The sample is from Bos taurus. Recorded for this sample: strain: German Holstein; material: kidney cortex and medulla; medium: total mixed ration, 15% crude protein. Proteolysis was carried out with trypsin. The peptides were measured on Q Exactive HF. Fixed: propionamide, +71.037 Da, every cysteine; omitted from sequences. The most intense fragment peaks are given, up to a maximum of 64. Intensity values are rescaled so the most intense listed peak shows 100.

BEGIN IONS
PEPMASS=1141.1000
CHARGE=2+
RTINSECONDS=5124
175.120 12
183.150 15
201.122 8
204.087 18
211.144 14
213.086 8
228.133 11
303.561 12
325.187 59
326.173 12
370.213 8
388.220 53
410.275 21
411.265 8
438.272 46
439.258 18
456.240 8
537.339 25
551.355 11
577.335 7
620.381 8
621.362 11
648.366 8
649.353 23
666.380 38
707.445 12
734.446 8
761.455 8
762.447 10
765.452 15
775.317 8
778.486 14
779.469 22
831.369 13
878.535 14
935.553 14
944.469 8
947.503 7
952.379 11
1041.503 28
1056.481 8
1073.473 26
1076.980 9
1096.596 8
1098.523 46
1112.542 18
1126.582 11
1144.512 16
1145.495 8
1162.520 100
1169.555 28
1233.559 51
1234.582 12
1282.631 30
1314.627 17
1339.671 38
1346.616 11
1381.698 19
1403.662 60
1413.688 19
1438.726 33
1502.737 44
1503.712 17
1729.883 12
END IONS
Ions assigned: 388.220 = y4, 952.379 = y8, 1162.520 = y10 +PL, 1233.559 = y11 +A, 1403.662 = y13 +GL, 1502.737 = y14 +V, 1729.883 = y16 +NI, 439.258 = b4, 666.380 = b6 +IN, 779.469 = b7 +I, 878.535 = b8 +V, 935.553 = b9 +G, 370.213 = y4-H2O, 1098.523 = y10-CH4SO, 1144.512 = y10-H2O, 1145.495 = y10-NH3, 1169.555 = y11-CH4SO, 1339.671 = y13-CH4SO, 648.366 = b6-H2O, 649.353 = b6-NH3, 761.455 = b7-H2O, 762.447 = b7-NH3, 201.122 = a2, 183.150 = internal LP-CO, 211.144 = internal LP, 228.133 = internal IN, 325.187 = internal PIN, 326.173 = internal DLP, 438.272 = internal LPIN, 537.339 = internal PINIV
Ranked matches: {"LDLPINIVGLAPLCENM[Oxidation]PSGK": "secure"}
PTMs: oxidation on M17; Calculated mass: 2280.1858 Da; Precursor mass error: -0.1 ppm; Explained intensity: 63%; Backbone bonds with an ion: 10 of 20; Taxon: Bos taurus; Measured neutral mass: 2280.185 Da